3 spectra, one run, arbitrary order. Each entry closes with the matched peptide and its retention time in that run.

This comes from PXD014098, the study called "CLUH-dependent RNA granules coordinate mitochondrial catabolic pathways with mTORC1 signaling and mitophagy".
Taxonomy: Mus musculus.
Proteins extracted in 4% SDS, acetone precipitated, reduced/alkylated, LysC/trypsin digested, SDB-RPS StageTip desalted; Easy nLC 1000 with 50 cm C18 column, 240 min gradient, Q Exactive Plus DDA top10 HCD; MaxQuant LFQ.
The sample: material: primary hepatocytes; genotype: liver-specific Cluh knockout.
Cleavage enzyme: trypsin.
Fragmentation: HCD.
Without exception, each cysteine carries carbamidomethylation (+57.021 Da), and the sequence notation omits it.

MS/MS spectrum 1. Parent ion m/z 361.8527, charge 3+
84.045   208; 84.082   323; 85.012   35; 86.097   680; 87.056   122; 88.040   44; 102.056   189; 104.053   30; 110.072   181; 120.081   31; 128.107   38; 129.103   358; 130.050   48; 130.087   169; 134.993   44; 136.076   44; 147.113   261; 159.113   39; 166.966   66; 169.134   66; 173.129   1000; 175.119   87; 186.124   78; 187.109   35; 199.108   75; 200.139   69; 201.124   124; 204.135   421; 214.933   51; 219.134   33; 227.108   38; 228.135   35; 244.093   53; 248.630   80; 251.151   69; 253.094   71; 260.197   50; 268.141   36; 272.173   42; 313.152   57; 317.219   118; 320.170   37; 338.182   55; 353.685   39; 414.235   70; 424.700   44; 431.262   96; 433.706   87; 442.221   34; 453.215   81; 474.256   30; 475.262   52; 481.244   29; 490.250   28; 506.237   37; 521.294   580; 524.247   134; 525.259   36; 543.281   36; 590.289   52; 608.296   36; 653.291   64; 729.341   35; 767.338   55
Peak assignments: {"147.113": "y1+", "204.135": "y2+", "317.219": "y3+", "159.113": "y3++", "431.262": "y4+", "442.221": "y8++", "201.124": "b2+", "338.182": "b3+", "453.215": "b4+", "227.108": "b4++", "524.247": "b5+", "653.291": "b6+", "767.338": "b7+", "129.103": "y1-H2O+", "130.087": "y1-NH3+", "186.124": "y2-H2O+", "187.109": "y2-NH3+", "414.235": "y4-NH3+", "543.281": "y5-NH3+", "729.341": "y7-NH3+", "433.706": "y8-NH3++", "490.250": "y9-NH3++", "320.170": "b3-H2O+", "506.237": "b5-H2O+", "173.129": "a2+", "200.139": "int NI-CO", "228.135": "int NI", "244.093": "int EN", "251.151": "int LH", "253.094": "int HD", "84.045": "E-H2O immonium", "84.082": "K-NH3 immonium", "86.097": "L/I immonium", "87.056": "N immonium", "88.040": "D immonium", "102.056": "E immonium", "110.072": "H immonium"}
ID: SLHDAENIGK (very strong)
Recorded at 29.7 min

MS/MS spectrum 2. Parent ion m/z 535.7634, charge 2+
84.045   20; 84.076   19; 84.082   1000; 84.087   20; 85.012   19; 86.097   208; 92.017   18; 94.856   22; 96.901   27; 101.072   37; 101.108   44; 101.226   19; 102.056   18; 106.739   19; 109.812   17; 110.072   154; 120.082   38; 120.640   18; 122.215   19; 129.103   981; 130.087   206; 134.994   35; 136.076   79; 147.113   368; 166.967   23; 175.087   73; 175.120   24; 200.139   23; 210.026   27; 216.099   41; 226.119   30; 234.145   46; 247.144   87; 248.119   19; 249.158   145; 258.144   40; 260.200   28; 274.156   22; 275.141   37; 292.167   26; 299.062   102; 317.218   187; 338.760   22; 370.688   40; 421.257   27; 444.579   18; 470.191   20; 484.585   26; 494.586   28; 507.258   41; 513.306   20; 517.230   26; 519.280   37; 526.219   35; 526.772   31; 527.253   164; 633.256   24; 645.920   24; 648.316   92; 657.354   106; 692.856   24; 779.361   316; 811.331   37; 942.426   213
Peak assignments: {"147.113": "y1+", "260.200": "y2+", "317.218": "y3+", "519.280": "y5+", "648.316": "y6+", "779.361": "y7+", "942.426": "y8+", "292.167": "b2+", "811.331": "b7+", "129.103": "y1-H2O+", "130.087": "y1-NH3+", "274.156": "b2-H2O+", "275.141": "b2-NH3+", "101.108": "a1+", "527.253": "precursor-NH3++", "84.045": "E-H2O immonium", "84.082": "K-NH3 immonium", "86.097": "L/I immonium", "102.056": "E immonium", "136.076": "Y immonium"}
ID: KYMESDGIK (very strong)
Recorded at 29.3 min

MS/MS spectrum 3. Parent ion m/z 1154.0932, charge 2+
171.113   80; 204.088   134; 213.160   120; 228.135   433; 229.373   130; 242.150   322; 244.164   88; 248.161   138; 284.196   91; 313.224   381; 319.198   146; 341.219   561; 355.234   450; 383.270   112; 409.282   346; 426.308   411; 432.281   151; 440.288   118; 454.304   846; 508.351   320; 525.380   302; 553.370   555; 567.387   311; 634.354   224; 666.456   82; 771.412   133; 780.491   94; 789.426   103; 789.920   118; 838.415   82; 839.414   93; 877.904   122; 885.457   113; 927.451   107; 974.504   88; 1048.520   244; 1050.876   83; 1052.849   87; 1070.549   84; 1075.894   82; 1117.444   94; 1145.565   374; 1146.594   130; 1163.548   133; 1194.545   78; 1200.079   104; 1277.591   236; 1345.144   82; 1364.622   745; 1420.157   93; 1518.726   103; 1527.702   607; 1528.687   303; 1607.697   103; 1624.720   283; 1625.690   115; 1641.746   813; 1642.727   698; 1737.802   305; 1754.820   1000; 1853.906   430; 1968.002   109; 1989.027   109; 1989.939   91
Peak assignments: {"248.161": "y2+", "319.198": "y3+", "432.281": "y4+", "634.354": "y5+", "771.412": "y6+", "885.457": "y7+", "1048.520": "y8+", "1163.548": "y9+", "1277.591": "y10+", "1364.622": "y11+", "1527.702": "y12+", "1641.746": "y13+", "1754.820": "y14+", "877.904": "y14++", "1853.906": "y15+", "927.451": "y15++", "171.113": "b2+", "228.135": "b3+", "341.219": "b4+", "454.304": "b5+", "553.370": "b6+", "666.456": "b7+", "780.491": "b8+", "1624.720": "y13-NH3+", "1737.802": "y14-NH3+", "313.224": "a4+", "426.308": "a5+", "525.380": "a6+", "1145.565": "precursor-NH3++", "213.160": "int LV", "242.150": "int AGL", "284.196": "int GLL", "355.234": "int AGLL", "440.288": "int LVLN"}
ID: VAGLLVLNYSNDYNHW(+15.99)LATK (strong)
Recorded at 172.3 min